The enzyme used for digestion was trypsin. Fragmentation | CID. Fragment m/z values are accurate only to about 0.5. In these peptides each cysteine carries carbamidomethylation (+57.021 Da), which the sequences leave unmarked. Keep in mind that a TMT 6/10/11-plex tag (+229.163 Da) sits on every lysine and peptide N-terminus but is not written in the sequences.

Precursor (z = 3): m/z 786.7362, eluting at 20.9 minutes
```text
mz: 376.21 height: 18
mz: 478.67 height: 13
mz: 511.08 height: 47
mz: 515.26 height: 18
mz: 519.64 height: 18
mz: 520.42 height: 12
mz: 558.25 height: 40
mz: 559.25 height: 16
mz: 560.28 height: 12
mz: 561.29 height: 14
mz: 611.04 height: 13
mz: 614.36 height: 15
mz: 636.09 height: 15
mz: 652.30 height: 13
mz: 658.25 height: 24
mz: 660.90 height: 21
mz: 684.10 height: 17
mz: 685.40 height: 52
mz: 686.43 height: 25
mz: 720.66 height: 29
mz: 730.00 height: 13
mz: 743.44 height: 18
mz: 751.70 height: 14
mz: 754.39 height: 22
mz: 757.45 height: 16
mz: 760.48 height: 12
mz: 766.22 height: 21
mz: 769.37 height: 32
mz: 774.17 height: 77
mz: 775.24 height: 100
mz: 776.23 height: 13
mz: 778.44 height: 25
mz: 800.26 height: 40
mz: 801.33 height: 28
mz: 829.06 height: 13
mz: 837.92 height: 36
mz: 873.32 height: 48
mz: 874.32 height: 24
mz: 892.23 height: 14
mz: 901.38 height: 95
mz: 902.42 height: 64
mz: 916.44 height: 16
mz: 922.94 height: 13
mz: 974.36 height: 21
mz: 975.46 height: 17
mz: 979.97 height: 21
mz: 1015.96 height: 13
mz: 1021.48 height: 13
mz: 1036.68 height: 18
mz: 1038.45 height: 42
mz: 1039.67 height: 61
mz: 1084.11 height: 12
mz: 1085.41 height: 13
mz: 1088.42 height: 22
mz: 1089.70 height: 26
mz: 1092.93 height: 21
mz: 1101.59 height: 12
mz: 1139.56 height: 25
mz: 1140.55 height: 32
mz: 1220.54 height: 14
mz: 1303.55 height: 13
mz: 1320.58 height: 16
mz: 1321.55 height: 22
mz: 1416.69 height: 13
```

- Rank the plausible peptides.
  VNDTDVTNMTHTDAVNLLR, 0.99

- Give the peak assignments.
  901.38 y(8)
774.17 b(5)
902.42 y(8) M+1
685.40 y(6)
873.32 b(6)
1038.45 y(9)
558.25 b(3)
800.26 y(7)
686.43 y(6) M+1
1139.56 y(10)
874.32 b(6) M+1
1088.42 b(8)
974.36 b(7)
1092.93 b(18)^2
660.90 b(10)^2
743.44 y(13)^2
515.26 y(4)
519.64 y(9)^2
975.46 b(7) M+1
1320.58 b(10)
559.25 b(3) M+1
614.36 y(5)
1021.48 y(9)-NH3
1015.96 y(18)^2

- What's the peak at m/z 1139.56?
  Ion y(10) is the peak at m/z 1139.56: the last 10 residues (THTDAVNLLR), charge 1+.

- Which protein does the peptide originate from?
  Tyrosine-protein phosphatase non-receptor type 13 (PTPN13, Q12923), residues 1837 to 1855.